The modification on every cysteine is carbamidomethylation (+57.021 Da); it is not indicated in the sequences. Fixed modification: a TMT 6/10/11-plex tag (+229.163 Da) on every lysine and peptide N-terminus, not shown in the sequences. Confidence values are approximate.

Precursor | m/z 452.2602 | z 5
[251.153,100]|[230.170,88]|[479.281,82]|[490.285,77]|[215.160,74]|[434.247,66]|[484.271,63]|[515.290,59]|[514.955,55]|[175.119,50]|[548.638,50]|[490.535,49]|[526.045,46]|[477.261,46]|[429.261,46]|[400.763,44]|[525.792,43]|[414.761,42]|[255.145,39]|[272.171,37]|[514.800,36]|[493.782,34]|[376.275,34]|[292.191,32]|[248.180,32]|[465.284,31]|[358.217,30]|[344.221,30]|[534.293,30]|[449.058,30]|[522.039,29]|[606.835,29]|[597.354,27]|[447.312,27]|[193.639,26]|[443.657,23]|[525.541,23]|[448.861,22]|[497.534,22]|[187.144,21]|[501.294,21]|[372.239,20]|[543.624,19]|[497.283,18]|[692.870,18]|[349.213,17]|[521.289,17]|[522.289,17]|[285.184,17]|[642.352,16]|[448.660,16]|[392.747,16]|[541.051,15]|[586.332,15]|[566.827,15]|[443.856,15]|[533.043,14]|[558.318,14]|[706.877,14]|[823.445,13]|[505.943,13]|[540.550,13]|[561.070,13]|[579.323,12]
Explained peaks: 175.119 (y1) | 193.639 (b1^2) | 230.170 (intact tag) | 251.153 (b2^2) | 255.145 (y2-NH3) | 272.171 (y2) | 349.213 (b4-H2O^2) | 358.217 (b4^2) | 372.239 (y4^2) | 414.761 (b5^2) | 429.261 (y5^2) | 434.247 (y9^3) | 448.660 (precursor-H2O^5) | 448.861 (precursor-H2O^5+i) | 449.058 (precursor-H2O^5+2i) | 477.261 (y10^3) | 479.281 (b6^2) | 484.271 (b2-NH3) | 493.782 (y6^2) | 501.294 (b2) | 514.800 (b7^2) | 514.955 (y11^3) | 515.290 (y11^3+i) | 543.624 (b12^3) | 548.638 (y12^3) | 558.318 (b8^2) | 586.332 (y13^3) | 597.354 (b3-NH3) | 606.835 (y8-NH3^2) | 642.352 (y9-NH3^2) | 706.877 (y10-NH3^2)
Rank 1: RDITLEASRENNKPR
Reliability: 99%
PTMs: only the fixed ones; Molecular formula: C89[13C]8H167N29[15N]2O30; Monoisotopic mass: 2256.2704 Da; Share of listed intensity explained: 58%; Bonds covered: 14 of 14; Protein: Serine/threonine-protein phosphatase 2A 55 kDa regulatory subunit B alpha isoform (PPP2R2A, P63151); Measured neutral mass: 2256.265 Da; Residues whose order the peaks leave open: none

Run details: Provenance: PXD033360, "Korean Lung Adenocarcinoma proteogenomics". Sample origin: Homo sapiens. Conditions of this sample: material: lung tissue; clinical group: never-smoker lung adenocarcinoma without EGFR or ALK alteration; extract: tryptic peptides, high-pH reversed-phase fraction, global proteome; fraction: 13. The proteins underwent trypsin digestion. Run on Q Exactive, fragmented with HCD.